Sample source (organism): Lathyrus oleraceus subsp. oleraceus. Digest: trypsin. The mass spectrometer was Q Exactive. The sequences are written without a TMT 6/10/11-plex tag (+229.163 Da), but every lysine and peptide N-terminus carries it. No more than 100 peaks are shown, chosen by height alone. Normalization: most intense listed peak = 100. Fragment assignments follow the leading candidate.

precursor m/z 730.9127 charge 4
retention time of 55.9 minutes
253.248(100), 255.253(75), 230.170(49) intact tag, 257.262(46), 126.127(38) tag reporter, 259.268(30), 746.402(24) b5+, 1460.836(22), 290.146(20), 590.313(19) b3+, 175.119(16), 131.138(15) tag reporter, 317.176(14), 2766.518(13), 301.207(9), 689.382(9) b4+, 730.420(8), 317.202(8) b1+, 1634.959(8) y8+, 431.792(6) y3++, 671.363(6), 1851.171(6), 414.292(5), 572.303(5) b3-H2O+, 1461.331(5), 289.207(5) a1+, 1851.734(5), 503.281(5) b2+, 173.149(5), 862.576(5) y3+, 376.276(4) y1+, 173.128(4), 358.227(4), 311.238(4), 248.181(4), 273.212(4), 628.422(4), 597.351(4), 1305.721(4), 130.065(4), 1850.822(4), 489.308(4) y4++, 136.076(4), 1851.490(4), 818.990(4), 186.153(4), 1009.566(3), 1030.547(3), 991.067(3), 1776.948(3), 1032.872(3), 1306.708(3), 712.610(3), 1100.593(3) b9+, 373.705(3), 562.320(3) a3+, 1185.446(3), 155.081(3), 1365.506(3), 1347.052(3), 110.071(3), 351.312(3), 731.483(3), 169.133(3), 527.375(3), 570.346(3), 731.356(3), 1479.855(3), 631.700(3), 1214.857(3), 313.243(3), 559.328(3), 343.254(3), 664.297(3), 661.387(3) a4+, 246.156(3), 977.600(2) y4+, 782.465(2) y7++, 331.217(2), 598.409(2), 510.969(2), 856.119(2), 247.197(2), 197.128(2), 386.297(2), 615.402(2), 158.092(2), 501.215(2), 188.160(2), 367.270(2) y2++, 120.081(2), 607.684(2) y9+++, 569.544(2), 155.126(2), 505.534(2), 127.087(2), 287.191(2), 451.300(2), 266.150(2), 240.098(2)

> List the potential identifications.
#1 SWSVGPVSAWANKDDEKK (almost certain)

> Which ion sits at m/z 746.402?
The peak at m/z 746.402 is the ion b5+, which here means the first 5 residues (SWSVG), charge 1+.

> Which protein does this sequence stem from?
Soyasapogenol B glucuronide galactosyltransferase (KIW84_034061, A0A9D4Y1Q5, Pisum sativum), residues 244 to 261.